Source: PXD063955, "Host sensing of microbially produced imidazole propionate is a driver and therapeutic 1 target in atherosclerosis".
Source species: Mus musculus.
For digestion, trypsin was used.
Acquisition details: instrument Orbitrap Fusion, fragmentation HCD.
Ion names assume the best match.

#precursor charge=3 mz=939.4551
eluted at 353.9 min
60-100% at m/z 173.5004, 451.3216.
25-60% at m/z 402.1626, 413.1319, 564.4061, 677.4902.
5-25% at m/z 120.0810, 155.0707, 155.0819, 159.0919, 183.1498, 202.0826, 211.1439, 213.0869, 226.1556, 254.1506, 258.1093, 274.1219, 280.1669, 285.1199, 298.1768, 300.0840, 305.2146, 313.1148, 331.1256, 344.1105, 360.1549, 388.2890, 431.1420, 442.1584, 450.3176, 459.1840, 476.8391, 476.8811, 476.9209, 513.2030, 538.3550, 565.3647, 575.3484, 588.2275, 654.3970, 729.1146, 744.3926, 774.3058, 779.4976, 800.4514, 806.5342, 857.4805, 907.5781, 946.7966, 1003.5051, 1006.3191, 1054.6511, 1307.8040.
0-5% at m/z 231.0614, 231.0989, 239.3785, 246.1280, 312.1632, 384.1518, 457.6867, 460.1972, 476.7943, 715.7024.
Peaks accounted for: 120.0810: Imm-F, 155.0819: int PG, 159.0919: Imm-W, 202.0826: int SN, 213.0869: int DP, 231.0989: int TE, 246.1280: int C[Carbamidomethyl]L-CO, 254.1506: int PGV, 258.1093: int AGE, 274.1219: int C[Carbamidomethyl]L, 305.2146: whole tag, 313.1148: b3-H2O, 331.1256: b3, 384.1518: b4-H2O, 402.1626: b4, 442.1584: b5-NH3, 451.3216: y1, 459.1840: b5, 564.4061: y2, 588.2275: b6, 654.3970: y9²⁺, 677.4902: y3, 774.3058: b7, 806.5342: y4, 907.5781: y5, 1054.6511: y6, 1307.8040: y9
Potential peptides:
#1 [Acetyl]-SSNAGEWC[Carbamidomethyl]LMESDPGVFTELIK[TMTpro] (99%)
PTMs: acetylation on the N-terminus, carbamidomethylation on C8 and a TMTpro tag on K22
Chemical formula: C117[13C]7H191N27[15N]2O41S2
Protein match: Ubiquitin carboxyl-terminal hydrolase isozyme L5 (Uchl5, Q9WUP7)
Position in protein: 2-23
Order not fixed by the main ion series: S1-N3, C8-D13, P14-V16